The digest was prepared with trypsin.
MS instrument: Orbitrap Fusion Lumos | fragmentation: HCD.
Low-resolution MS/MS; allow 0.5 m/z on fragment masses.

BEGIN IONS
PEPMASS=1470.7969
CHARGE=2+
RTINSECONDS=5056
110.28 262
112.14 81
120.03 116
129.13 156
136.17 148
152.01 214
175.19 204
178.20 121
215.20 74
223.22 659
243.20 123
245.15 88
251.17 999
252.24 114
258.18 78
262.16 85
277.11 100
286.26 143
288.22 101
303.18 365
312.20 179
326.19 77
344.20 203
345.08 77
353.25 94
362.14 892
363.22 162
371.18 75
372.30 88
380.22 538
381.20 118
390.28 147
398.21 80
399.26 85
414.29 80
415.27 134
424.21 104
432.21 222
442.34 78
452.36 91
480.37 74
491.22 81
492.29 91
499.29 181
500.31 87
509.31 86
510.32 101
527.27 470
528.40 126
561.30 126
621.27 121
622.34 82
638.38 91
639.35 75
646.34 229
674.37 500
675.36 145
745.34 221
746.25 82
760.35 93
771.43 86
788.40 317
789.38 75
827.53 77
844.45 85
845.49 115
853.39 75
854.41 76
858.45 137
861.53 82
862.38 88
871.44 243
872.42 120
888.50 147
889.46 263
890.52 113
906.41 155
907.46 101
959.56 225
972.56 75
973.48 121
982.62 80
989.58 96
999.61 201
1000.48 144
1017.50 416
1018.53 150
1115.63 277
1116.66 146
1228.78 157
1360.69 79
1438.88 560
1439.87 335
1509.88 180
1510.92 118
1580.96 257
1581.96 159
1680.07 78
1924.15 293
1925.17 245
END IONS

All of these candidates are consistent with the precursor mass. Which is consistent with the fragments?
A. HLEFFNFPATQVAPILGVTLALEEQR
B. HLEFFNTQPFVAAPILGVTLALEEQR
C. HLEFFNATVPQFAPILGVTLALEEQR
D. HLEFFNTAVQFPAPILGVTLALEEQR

B, which is HLEFFNTQPFVAAPILGVTLALEEQR.

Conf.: probable
Explained peaks: 120.03 -> immonium F | 175.19 -> y1 | 223.22 -> a2 | 251.17 -> b2 | 286.26 -> y2-NH3 | 303.18 -> y2 | 362.14 -> b3-H2O | 363.22 -> b3-H2O isotope | 380.22 -> b3 | 381.20 -> b3 isotope | 414.29 -> y3-H2O | 415.27 -> y3-NH3 | 432.21 -> y3 | 499.29 -> a4 | 509.31 -> b4-H2O | 527.27 -> b4 | 528.40 -> b4 isotope | 561.30 -> y4 | 646.34 -> a5 | 674.37 -> y5 or b5 | 745.34 -> y6 | 746.25 -> y6 isotope | 760.35 -> a6 | 771.43 -> b6-NH3 | 788.40 -> b6 | 789.38 -> b6 isotope | 858.45 -> y7 | 861.53 -> a7 | 871.44 -> b7-H2O | 889.46 -> b7 | 890.52 -> b7 isotope | 959.56 -> y8 | 982.62 -> b18-H2O 2+ | 989.58 -> a8 | 1017.50 -> b8 | 1018.53 -> b8 isotope | 1115.63 -> y10 | 1116.66 -> y10 isotope | 1228.78 -> y11 | 1360.69 -> b11 | 1438.88 -> y13 | 1439.87 -> y13 isotope | 1509.88 -> y14 | 1510.92 -> y14 isotope | 1580.96 -> y15 | 1581.96 -> y15 isotope | 1680.07 -> y16 | 1924.15 -> y18 | 1925.17 -> y18 isotope